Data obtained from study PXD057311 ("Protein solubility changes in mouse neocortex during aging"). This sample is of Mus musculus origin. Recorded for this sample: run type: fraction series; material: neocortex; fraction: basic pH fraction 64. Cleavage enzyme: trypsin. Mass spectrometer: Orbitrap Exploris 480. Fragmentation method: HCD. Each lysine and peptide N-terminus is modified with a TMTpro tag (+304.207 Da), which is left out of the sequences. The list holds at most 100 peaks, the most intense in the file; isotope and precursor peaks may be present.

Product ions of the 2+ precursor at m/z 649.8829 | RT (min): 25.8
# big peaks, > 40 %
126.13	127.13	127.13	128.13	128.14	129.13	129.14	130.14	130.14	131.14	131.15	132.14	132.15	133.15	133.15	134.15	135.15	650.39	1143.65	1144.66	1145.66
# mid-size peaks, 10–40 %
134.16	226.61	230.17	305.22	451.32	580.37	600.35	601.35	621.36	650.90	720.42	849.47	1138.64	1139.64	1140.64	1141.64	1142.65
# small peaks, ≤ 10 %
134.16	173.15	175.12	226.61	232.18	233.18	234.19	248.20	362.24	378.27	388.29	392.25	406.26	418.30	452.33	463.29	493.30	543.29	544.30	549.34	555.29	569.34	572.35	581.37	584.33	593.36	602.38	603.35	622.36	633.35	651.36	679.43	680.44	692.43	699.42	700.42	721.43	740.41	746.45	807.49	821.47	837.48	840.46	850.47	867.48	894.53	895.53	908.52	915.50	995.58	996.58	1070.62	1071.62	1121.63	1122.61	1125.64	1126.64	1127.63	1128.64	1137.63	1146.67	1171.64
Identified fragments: reporter = 126.13, reporter = 127.13, reporter = 127.13, reporter = 128.13, reporter = 128.14, reporter = 129.13, reporter = 129.14, reporter = 130.14, reporter = 130.14, reporter = 131.14, reporter = 131.15, reporter = 132.14, reporter = 132.15, reporter = 133.15, reporter = 133.15, reporter = 134.15, reporter = 134.16, reporter = 134.16, reporter = 135.15, y1 = 175.12, tag ion = 305.22, b1 = 392.25, b2 = 463.29, a3 = 572.35, b3 = 600.35, b4 = 699.42
Ranked matches: {"SAHVPSLQR": "90%"}
Theoretical neutral mass: 1297.7427 Da | Backbone bonds with an ion: 5 of 8 | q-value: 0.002